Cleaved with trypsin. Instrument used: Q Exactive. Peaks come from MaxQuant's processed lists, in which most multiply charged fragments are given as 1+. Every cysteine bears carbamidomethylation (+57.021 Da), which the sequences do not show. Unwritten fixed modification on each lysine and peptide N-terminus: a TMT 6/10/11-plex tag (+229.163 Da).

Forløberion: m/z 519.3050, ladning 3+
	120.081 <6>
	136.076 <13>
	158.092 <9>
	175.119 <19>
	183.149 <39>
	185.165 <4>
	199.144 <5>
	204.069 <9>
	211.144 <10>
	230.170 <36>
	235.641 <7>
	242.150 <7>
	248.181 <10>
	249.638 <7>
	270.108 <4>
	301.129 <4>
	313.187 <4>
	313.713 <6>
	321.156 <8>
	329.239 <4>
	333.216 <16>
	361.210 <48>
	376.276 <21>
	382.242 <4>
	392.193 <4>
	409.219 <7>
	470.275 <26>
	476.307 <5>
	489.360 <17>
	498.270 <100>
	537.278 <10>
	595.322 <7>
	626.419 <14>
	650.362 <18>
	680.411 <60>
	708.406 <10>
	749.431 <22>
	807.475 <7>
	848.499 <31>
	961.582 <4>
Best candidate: MHPVVIIQAYR [60%]; or MHPVIVIQAYR [40%]
These differ by one swap of neighbours.
Peak labels, taking the likeliest candidate: 136.08 (imm Y), 158.09 (y1-NH3), 175.12 (y1), 199.14 (internal VV), 230.17 (cleaved tag), 242.15 (internal IQ), 249.64 (b2 2+), 313.19 (internal IQA), 321.16 (y2-NH3), 333.22 (a1), 361.21 (b1), 392.19 (y3-NH3), 409.22 (y3), 470.28 (a2), 498.27 (b2), 537.28 (y4), 595.32 (b3), 650.36 (y5), 961.58 (y8)